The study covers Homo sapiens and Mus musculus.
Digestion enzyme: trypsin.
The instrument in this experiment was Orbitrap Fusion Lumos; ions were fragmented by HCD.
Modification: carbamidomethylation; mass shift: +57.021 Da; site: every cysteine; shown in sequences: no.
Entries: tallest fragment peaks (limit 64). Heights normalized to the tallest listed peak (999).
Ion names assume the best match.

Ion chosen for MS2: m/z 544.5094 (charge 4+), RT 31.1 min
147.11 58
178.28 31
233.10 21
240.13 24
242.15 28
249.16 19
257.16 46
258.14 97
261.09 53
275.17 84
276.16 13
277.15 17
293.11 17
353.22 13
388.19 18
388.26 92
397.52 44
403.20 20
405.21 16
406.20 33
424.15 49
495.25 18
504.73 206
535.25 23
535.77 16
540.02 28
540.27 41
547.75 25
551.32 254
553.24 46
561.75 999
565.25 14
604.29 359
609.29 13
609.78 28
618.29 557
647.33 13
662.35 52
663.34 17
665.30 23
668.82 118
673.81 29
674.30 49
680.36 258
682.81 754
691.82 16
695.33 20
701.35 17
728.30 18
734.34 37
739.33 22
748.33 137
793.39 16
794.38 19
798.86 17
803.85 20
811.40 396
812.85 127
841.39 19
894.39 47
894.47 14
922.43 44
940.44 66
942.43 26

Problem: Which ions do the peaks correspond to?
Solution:
561.75 b9++
682.81 b11++
618.29 b10++
811.40 y6
680.36 y5
551.32 y4
504.73 b8++
748.33 b12++
812.85 b13++
258.14 y2-NH3
388.26 y3
275.17 y2
940.44 y7
147.11 y1
261.09 internal EM
662.35 y5-H2O
674.30 b11-NH3++
424.15 internal MEY
894.39 b14++
257.16 y2-H2O
553.24 b9-NH3++
922.43 y7-H2O
406.20 y6++
673.81 b11-H2O++
609.78 b10-NH3++
242.15 internal LQ
739.33 b12-H2O++
233.10 internal EM-CO
803.85 b13-H2O++
249.16 internal YL-CO
794.38 y6-NH3
293.11 internal EY
277.15 internal YL
405.21 internal YLQ
793.39 y6-H2O
276.16 y4++
609.29 b10-H2O++

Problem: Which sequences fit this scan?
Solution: SSNRERYDNLEMEYLQK
Probability: 0.99

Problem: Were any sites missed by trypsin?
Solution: 2 skipped, after R4 and R6.

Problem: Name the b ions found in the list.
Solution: b8, b9, b10, b11, b12, b13 and b14.

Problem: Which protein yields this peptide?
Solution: Nuclear pore complex protein Nup133 (NUP133, Q8WUM0, Homo sapiens), residues 826 to 842.

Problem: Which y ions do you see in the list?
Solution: y1, y2, y3, y4, y5, y6 and y7.